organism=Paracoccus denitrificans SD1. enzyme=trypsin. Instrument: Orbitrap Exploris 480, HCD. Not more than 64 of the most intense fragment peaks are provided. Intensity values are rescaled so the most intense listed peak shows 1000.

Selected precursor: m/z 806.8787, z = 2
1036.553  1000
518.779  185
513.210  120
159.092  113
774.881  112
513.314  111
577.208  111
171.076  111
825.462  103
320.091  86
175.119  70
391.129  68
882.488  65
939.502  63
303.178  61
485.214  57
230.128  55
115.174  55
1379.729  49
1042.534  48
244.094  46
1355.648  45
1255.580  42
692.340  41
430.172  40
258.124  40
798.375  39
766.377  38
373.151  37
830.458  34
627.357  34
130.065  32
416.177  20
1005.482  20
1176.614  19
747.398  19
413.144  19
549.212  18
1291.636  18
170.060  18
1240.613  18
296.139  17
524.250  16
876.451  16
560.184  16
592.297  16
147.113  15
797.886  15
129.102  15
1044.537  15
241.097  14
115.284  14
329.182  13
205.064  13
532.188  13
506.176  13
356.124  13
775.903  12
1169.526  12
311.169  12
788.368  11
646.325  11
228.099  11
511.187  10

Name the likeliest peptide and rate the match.
  WADGM[Oxidation]PGGPTNPLGAR | 99%

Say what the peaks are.
imm. W 159.092 | y(1) 175.119 | int GM[Oxidation] 205.064 | a(2) 230.128 | int ADG 244.094 | b(2) 258.124 | y(3) 303.178 | int DGM[Oxidation] 320.091 | b(3) 373.151 | int ADGM[Oxidation] 391.129 | b(4) 430.172 | b(5)-CH4SO 513.210 | y(5) 513.314 | y(11)++ 518.779 | int PGGPTN 524.250 | a(5) 549.212 | b(5) 577.208 | y(12)++ 592.297 | y(6) 627.357 | prec-CH4SO++ 774.881 | prec-NH3++ 798.375 | y(8) 825.462 | y(9) 882.488 | y(10) 939.502 | y(11) 1036.553 | y(13)-CH4SO 1176.614 | y(13) 1240.613 | y(14)-CH4SO 1291.636 | y(14) 1355.648